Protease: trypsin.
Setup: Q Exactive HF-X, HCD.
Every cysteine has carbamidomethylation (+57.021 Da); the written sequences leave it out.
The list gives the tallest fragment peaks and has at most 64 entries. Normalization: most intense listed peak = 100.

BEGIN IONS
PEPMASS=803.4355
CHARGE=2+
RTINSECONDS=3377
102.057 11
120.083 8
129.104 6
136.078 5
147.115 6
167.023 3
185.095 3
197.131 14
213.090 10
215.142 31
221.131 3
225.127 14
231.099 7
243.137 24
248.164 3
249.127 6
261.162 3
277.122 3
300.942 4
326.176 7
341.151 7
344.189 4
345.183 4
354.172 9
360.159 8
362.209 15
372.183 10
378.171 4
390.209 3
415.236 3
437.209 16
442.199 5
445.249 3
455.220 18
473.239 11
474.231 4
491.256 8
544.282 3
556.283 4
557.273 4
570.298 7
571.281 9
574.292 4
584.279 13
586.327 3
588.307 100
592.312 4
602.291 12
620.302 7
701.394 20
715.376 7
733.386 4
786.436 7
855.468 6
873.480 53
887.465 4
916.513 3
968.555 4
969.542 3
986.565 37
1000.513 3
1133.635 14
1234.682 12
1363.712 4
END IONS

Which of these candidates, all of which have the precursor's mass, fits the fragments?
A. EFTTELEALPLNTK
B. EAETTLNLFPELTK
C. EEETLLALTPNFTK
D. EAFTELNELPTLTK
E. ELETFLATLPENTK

E fits best.

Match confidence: 0.99
Peak assignments: 147.115 = y1, 248.164 = y2, 362.209 = y3, 491.256 = y4, 588.307 = y5, 701.394 = y6, 873.480 = y8, 986.565 = y9, 1133.635 = y10, 1234.682 = y11, 243.137 = b2, 372.183 = b3, 620.302 = b5, 733.386 = b6, 129.104 = y1-H2O, 345.183 = y3-NH3, 473.239 = y4-H2O, 474.231 = y4-NH3, 570.298 = y5-H2O, 571.281 = y5-NH3, 855.468 = y8-H2O, 968.555 = y9-H2O, 969.542 = y9-NH3, 225.127 = b2-H2O, 354.172 = b3-H2O, 455.220 = b4-H2O, 602.291 = b5-H2O, 715.376 = b6-H2O, 887.465 = b8-H2O, 102.057 = a1, 215.142 = a2, 344.189 = a3, 213.090 = ET-H2O internal, 221.131 = TF-CO internal, 231.099 = ET internal, 249.127 = TF internal, 261.162 = FL internal, 341.151 = PEN internal, 360.159 = ETF-H2O internal, 378.171 = ETF internal, 442.199 = PENT internal, 120.083 = immonium F